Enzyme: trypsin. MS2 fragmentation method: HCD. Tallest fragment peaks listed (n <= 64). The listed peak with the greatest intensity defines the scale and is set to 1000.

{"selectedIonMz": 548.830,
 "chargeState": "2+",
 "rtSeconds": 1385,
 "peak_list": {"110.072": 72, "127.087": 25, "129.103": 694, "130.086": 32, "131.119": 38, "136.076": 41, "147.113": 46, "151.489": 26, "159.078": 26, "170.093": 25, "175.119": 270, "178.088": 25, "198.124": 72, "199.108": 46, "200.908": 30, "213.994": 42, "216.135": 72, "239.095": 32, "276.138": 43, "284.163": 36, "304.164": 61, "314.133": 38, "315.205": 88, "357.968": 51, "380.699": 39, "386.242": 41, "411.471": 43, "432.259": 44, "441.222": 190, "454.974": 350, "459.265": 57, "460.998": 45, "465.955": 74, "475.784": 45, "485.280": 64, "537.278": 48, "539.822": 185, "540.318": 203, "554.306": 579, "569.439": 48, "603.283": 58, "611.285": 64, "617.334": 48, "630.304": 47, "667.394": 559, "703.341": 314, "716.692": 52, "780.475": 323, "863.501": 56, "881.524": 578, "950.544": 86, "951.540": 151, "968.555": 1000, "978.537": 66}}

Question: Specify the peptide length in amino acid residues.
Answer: Residue count: 9.

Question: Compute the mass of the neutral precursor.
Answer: First m/z − 1.00728, then × 2: 1095.645 Da.

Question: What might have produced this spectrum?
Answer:
1. KSTLIIHER (99%)

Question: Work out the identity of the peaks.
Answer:
H immonium: 110.072
y(1): 175.119
b(2)-H2O: 198.124
b(2)-NH3: 199.108
b(2): 216.135
y(2): 304.164
y(7)-H2O²⁺: 432.259
y(3): 441.222
y(4)-NH3: 537.278
parent-H2O²⁺: 539.822
parent-NH3²⁺: 540.318
y(4): 554.306
y(5): 667.394
y(6): 780.475
y(7): 881.524
y(8)-H2O: 950.544
y(8): 968.555

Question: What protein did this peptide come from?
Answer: Zinc finger protein 133 (ZNF133, P52736), residues 282 to 290; the same sequence is also encoded elsewhere (other genes: 1).

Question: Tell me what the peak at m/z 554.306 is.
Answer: The peak at m/z 554.306 is the ion y(4), which here means the last 4 residues (IHER), charge 1+.